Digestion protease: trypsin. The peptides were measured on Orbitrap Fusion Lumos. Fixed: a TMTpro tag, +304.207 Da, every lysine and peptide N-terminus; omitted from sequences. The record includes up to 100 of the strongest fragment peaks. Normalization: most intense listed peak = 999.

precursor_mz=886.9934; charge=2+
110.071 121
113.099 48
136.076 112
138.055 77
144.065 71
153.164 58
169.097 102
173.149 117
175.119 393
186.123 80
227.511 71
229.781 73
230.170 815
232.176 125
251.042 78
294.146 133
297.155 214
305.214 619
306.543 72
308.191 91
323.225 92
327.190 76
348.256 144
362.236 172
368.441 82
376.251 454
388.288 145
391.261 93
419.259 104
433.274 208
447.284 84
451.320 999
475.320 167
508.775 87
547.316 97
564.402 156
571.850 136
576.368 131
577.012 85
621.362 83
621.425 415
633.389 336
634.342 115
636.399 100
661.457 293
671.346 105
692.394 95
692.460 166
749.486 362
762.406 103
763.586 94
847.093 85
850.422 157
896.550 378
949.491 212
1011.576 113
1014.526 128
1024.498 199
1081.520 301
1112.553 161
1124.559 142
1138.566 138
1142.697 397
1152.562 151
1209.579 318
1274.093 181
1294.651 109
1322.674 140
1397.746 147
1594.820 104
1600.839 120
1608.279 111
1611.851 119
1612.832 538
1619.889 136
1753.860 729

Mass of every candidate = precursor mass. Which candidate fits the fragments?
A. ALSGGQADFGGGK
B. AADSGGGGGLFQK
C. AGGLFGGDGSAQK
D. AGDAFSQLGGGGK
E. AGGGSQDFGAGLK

Option E, AGGGSQDFGAGLK. Matched b and y ions: 6 for A, 6 for B, 5 for C, 5 for D and 18 for E.

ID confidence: high
Explained peaks:
m/z 305.21: intact tag
m/z 348.26: a1+
m/z 376.25: b1+
m/z 433.27: b2+
m/z 451.32: y1+
m/z 547.32: b4+
m/z 564.40: y2+
m/z 621.43: y3+
m/z 634.34: b5+
m/z 692.46: y4+
m/z 749.49: y5+
m/z 762.41: b6+
m/z 896.55: y6+
m/z 1011.58: y7+
m/z 1024.50: b8+
m/z 1081.52: b9+
m/z 1124.56: a10+
m/z 1152.56: b10+
m/z 1209.58: b11+
m/z 1322.67: b12+
m/z 1397.75: y12+